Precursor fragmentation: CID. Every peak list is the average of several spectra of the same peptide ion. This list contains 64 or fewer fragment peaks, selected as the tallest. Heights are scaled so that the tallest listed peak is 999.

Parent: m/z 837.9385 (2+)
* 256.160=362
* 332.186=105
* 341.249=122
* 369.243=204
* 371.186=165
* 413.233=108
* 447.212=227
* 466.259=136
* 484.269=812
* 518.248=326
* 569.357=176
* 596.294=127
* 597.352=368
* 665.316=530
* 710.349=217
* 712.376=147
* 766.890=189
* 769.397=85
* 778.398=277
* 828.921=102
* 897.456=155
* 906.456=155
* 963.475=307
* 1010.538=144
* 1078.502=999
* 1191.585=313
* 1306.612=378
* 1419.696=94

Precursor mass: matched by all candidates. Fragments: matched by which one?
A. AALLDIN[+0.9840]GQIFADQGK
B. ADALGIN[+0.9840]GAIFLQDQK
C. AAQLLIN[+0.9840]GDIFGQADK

Answer: A

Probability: 99%
Ion assignments: 256.160 [b3]; 332.186 [y3]; 341.249 [a4]; 369.243 [b4]; 413.233 [internal ALLD]; 447.212 [y4]; 466.259 [b5-H2O]; 484.269 [b5]; 518.248 [y5]; 569.357 [a6]; 596.294 [y11^2]; 597.352 [b6]; 665.316 [y6]; 710.349 [y13^2]; 712.376 [b7]; 766.890 [y14^2]; 769.397 [b8]; 778.398 [y7]; 828.921 [parent-H2O^2]; 897.456 [b9]; 906.456 [y8]; 963.475 [y9]; 1010.538 [b10]; 1078.502 [y10]; 1191.585 [y11]; 1306.612 [y12]; 1419.696 [y13]